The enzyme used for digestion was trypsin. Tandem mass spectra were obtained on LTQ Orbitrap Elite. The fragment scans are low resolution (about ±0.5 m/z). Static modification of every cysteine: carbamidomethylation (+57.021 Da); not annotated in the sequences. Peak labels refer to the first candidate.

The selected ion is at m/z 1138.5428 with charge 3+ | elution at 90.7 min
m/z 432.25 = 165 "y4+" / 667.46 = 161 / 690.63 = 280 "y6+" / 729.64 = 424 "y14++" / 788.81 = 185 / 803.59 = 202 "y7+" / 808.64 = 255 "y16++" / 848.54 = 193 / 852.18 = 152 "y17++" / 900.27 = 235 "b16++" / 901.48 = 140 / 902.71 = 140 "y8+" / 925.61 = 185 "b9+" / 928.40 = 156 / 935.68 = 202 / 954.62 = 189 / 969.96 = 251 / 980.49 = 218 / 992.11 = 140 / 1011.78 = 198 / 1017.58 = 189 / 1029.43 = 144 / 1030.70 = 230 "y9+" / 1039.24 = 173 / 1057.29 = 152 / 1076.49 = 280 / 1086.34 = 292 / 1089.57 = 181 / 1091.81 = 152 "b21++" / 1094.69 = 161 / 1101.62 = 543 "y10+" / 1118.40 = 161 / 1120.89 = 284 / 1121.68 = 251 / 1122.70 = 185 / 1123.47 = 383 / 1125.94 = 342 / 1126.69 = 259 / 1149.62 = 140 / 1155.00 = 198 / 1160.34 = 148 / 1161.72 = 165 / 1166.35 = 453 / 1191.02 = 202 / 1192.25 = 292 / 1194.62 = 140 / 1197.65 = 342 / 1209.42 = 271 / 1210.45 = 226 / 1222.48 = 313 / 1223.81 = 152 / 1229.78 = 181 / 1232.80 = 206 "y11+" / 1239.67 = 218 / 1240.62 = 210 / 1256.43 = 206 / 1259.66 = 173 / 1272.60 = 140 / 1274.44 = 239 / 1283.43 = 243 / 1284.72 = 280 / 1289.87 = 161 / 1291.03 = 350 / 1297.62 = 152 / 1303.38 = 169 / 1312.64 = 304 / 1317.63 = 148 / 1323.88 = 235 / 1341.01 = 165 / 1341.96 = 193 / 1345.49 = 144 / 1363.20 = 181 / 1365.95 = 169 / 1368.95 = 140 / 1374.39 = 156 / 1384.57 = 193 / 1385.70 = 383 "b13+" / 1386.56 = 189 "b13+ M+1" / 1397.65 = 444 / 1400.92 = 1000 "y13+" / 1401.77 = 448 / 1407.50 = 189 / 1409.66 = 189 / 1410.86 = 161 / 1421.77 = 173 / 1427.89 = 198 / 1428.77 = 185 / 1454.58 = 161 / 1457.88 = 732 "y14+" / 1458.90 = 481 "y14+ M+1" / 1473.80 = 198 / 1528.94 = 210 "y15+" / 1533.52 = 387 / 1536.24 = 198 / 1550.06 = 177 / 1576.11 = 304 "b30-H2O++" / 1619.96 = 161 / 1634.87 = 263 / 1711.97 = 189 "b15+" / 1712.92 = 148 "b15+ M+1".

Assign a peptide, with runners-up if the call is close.
EGQPVTALEAEEMYYSSAGPAMAQVLEESVVK
Assignment confidence: high

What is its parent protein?
Cytochrome c oxidase assembly protein (Tb03.30P12.660, Q57ZC2), residues 192 to 223.

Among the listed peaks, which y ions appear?
y4, y6, y7, y8, y9, y10, y11, y13, y14, y15, y16 and y17.